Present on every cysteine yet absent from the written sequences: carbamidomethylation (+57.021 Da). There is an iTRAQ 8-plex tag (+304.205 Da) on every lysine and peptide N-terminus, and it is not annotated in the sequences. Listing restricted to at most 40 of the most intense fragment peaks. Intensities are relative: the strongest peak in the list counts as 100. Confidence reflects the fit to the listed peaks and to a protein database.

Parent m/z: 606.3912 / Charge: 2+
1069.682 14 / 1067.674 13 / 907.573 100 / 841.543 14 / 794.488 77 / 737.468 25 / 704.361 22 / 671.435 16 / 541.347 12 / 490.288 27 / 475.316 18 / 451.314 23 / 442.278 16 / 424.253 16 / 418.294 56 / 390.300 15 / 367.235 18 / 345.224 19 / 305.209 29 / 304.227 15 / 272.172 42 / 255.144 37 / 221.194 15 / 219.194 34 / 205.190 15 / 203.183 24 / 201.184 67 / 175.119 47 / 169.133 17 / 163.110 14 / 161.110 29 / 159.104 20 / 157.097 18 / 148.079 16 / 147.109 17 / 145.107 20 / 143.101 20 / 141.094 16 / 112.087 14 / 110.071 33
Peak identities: 112.087: immonium R-NH3; 175.119: y1; 255.144: y2-NH3; 272.172: y2; 367.235: int PVVA; 390.300: a1; 418.294: b1; 442.278: y4; 475.316: b2; 541.347: y5; 671.435: b4; 737.468: y7; 794.488: y8; 841.543: b6
Peptide matches:
1) LGPVVAVPR - 99%
Theoretical neutral mass: 1210.7704 Da
Cleavages seen: 7 of 8
From protein: Anaphase-promoting complex subunit 4-like WD40 domain-containing protein (PHATRDRAFT_42443, B7FRB1)
Protein positions: 419-427
Species: Phaeodactylum tricornutum
Neutral mass: 1210.768 Da
Residues the ladder does not order: P3-V4

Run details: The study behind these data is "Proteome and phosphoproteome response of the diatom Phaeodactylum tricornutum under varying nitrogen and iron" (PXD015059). Sampled organism(s): Phaeodactylum tricornutum. Sample conditions: material: cells. Proteins were cut into peptides with trypsin. MS instrument: LTQ Orbitrap Velos.